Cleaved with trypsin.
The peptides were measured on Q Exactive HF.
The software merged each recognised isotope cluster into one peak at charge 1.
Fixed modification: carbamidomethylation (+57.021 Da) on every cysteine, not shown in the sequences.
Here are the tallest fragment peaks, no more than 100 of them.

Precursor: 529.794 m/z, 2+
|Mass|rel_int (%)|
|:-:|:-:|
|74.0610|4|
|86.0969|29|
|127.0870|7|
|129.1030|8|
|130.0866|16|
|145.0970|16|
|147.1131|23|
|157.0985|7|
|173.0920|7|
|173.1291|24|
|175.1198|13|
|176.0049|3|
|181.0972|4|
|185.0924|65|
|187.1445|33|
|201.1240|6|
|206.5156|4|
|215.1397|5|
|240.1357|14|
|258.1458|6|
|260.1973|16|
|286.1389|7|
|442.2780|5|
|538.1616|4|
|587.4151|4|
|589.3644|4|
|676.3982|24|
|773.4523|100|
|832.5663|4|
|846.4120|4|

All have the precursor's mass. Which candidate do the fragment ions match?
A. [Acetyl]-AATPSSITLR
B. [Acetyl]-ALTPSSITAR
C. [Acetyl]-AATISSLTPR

A ([Acetyl]-AATPSSITLR). Match counts for b and y ions: 6 for A, 1 for B and 4 for C.

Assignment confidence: confident, 99%
Peak annotations:
175.1198  y1+
589.3644  y5+
676.3982  y6+
773.4523  y7+
185.0924  b2+
286.1389  b3+
157.0985  a2+
258.1458  a3+
145.0970  internal-AT-CO
173.0920  internal-AT
173.1291  internal-SI-CO
187.1445  internal-IT-CO
201.1240  internal-SI
215.1397  internal-IT
74.0610  imm(T)
86.0969  imm(L/I)